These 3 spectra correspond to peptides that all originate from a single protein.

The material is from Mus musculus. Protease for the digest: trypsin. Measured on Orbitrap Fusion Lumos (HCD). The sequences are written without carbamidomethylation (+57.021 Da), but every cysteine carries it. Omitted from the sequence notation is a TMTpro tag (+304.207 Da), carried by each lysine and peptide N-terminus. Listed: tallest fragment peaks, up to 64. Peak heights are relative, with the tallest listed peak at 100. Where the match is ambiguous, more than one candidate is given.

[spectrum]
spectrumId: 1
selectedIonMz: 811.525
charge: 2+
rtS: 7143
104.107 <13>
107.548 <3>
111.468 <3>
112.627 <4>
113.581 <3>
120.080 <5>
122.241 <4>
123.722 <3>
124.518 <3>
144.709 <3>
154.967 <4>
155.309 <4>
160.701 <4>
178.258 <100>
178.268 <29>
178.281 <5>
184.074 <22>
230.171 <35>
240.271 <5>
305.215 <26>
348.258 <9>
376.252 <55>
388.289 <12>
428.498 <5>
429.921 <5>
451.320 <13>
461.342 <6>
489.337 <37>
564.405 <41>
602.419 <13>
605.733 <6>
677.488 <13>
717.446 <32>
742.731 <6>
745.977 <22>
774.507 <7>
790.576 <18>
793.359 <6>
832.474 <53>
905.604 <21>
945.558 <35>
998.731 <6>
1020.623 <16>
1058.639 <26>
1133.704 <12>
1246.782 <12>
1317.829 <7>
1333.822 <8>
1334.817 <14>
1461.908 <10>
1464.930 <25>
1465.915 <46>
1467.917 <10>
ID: AILDDLLKL
P(correct): 99%
Annotated peaks:
- b1, 376.252
- b5, 832.474
- y2, 564.405
- b2, 489.337
- b6, 945.558
- b4, 717.446
- b7, 1058.639
- tag ion, 305.215
- b8++, 745.977
- y5, 905.604
- y4, 790.576
- y6, 1020.623
- b3, 602.419
- y3, 677.488
- y7, 1133.704
- y8, 1246.782
- a1, 348.258
- int(DLLK), 774.507
- a2, 461.342

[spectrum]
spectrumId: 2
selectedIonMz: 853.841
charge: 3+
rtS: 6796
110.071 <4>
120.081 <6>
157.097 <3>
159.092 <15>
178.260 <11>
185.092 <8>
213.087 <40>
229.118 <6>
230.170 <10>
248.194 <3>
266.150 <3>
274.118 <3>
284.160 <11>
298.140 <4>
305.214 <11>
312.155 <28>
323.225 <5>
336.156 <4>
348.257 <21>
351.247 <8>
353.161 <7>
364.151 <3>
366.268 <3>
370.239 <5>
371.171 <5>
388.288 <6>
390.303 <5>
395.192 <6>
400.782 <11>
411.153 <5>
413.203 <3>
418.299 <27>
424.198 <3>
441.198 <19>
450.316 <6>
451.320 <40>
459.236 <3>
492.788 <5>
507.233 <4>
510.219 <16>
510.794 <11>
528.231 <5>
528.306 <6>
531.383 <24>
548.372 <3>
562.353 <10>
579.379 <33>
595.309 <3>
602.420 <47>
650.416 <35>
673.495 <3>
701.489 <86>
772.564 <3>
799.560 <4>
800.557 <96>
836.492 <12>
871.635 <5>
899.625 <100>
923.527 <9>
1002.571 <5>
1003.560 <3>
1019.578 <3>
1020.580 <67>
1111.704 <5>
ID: LIAVVVPDVESLPSWAQK
P(correct): 99%
Annotated peaks:
- b6, 899.625
- b5, 800.557
- b4, 701.489
- y6, 1020.580
- b3, 602.420
- y1, 451.320
- int(PD), 213.087
- y3, 650.416
- y2, 579.379
- int(VPD), 312.155
- b1, 418.299
- b2, 531.383
- int(PDVE), 441.198
- immonium W, 159.092
- y4, 836.492
- y6++, 510.794
- tag ion, 305.214
- y2-NH3, 562.353
- y5, 923.527
- int(PS), 185.092
- int(PSW-H2O), 353.161
- int(VE), 229.118
- y6-H2O, 1002.571
- a1, 390.303
- int(PSW), 371.171
- int(PDVES), 528.231
- a6, 871.635
- b8, 1111.704
- int(SW), 274.118
- a4, 673.495
- y6-NH3, 1003.560
- int(PS-CO), 157.097
- a5, 772.564

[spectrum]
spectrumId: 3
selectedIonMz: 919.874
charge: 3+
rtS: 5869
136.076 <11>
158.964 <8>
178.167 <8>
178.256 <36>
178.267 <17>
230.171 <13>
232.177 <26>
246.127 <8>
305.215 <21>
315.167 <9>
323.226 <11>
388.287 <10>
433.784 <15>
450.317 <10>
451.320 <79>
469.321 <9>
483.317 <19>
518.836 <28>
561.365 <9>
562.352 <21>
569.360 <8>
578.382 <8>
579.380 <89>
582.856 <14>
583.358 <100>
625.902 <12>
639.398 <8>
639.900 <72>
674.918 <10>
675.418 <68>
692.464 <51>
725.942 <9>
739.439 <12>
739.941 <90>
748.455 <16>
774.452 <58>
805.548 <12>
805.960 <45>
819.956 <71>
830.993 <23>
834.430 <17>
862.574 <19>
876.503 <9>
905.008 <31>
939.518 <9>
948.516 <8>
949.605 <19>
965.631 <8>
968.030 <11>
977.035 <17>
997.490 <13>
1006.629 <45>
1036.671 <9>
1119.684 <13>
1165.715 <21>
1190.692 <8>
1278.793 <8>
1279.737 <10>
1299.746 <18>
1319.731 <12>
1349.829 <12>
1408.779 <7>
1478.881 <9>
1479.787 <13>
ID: KEVAELAECIGSGLIQK
P(correct): 99%
Annotated peaks:
- b5++, 583.358
- b8++, 739.941
- y2, 579.380
- y1, 451.320
- b6++, 639.900
- b9++, 819.956
- b7++, 675.418
- y3, 692.464
- y7, 1006.629
- b11++, 905.008
- b4++, 518.836
- y2-NH3, 562.352
- tag ion, 305.215
- b5, 1165.715
- y6, 949.605
- b3++, 483.317
- y5, 862.574
- b13++, 977.035
- b2++, 433.784
- y4, 805.548
- b7, 1349.829
- b13-H2O++, 968.030
- y9, 1279.737
- b8, 1478.881
- b12-H2O++, 939.518
- y2-H2O, 561.365
- b4, 1036.671
- b10++, 876.503
- int(IGSG), 315.167
- b6, 1278.793
- b3, 965.631
- b12++, 948.516
- y10, 1408.779

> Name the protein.
Long-chain-fatty-acid--CoA ligase 1 (Acsl1, P41216).

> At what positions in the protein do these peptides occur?
KEVAELAECIGSGLIQK (125-141), LIAVVVPDVESLPSWAQK (598-615), AILDDLLKL (634-642).

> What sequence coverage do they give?
6%, that is 44 of 699 residues.